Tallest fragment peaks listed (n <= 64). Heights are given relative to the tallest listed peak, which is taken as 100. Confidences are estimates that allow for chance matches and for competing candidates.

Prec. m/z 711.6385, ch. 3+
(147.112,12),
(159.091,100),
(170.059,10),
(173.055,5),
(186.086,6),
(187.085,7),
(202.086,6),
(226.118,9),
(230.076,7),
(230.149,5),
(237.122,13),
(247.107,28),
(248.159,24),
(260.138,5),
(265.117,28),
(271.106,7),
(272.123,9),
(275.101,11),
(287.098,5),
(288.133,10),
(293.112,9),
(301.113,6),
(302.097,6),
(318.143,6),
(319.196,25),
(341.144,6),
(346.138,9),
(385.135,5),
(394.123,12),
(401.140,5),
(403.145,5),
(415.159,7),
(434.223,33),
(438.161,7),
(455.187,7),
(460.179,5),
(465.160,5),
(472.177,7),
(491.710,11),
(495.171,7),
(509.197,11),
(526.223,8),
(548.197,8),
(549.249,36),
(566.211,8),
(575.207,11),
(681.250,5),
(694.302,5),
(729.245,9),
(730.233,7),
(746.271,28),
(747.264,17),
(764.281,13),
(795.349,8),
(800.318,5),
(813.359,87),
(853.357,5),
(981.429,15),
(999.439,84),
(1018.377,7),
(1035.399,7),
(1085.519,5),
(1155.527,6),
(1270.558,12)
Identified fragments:
m/z 159.09: imm W
m/z 813.36: y7
m/z 999.44: y8
m/z 549.25: y5
m/z 434.22: y4
m/z 265.12: a2
m/z 746.27: b7-H2O
m/z 319.20: y3
m/z 248.16: y2
m/z 981.43: y8-H2O
m/z 764.28: b7
m/z 147.11: y1
m/z 394.12: internal YDD
m/z 1270.56: y11
m/z 491.71: y8-NH3(2+)
m/z 275.10: b2-H2O
m/z 575.21: b5-H2O
m/z 288.13: internal WT
m/z 293.11: b2
m/z 272.12: internal GVD
m/z 346.14: b3-H2O
m/z 795.35: y7-H2O
m/z 230.08: internal ND
m/z 495.17: internal TYDD
m/z 1035.40: b10
m/z 415.16: internal ANDN
m/z 1018.38: b10-NH3
m/z 1155.53: y10
m/z 186.09: internal AN
m/z 302.10: internal DDA
m/z 301.11: internal AND
m/z 465.16: internal YDDA
m/z 460.18: b4-H2O
m/z 287.10: internal DNG
m/z 401.14: internal NDNG
m/z 260.14: internal WT-CO
m/z 230.15: y2-H2O
m/z 403.15: internal DDAT
m/z 173.06: internal DG
m/z 694.30: y6-H2O
Shortlist:
1) Q(+0.98)YANDNGVDGVWTYDDATK (weak, 55%)
2) QYANDN(+0.98)GVDGVWTYDDATK (very weak, 35%)
3) QYAN(+0.98)DNGVDGVWTYDDATK (very weak, 5%)
Source protein: Immunoglobulin G-binding protein G (spg, P06654)
Residues: 328-346

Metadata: Taxon: Mus musculus. Experimental condition: treatment: anti-DBT antibody pull-down. Proteolysis was carried out with trypsin. Fragmentation: HCD; instrument: Q Exactive.